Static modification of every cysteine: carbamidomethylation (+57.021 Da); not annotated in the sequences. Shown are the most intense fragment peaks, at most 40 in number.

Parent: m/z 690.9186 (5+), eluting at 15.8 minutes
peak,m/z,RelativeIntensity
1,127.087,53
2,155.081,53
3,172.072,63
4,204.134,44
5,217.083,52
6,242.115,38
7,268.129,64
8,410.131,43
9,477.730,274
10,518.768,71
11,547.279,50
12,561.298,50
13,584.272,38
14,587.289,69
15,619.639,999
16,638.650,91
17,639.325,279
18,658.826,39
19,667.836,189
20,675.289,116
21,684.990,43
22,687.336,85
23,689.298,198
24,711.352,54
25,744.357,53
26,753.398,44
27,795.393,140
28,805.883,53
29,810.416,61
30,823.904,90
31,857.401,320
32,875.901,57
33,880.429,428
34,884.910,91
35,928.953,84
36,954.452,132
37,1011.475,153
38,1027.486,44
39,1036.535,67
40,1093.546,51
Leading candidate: GNSGEP[Oxidation]GAP[Oxidation]GNKGDTGAKGEP[Oxidation]GATGVQGPP[Oxidation]GPAGEEGK
Confidence: 25%
Neutral mass: 3449.557 Da
Peak assignments:
172.072  b2
204.134  y2
242.115  int. P[Oxidation]GA
268.129  int. GPP[Oxidation]
477.730  y10^2+
687.336  y7
744.357  y8
857.401  y9
954.452  y10
1011.475  y11

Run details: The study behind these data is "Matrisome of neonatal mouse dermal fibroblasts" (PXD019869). The specimen is from Mus musculus. The sample: material: extracellular matrix deposited by neonatal dermal fibroblasts; genotype: Spag17 heterozygous; extract: decellularized matrix, urea solubilized, deglycosylated, Lys-C/trypsin digest. For digestion, trypsin was used. Which instrument? LTQ Orbitrap Velos.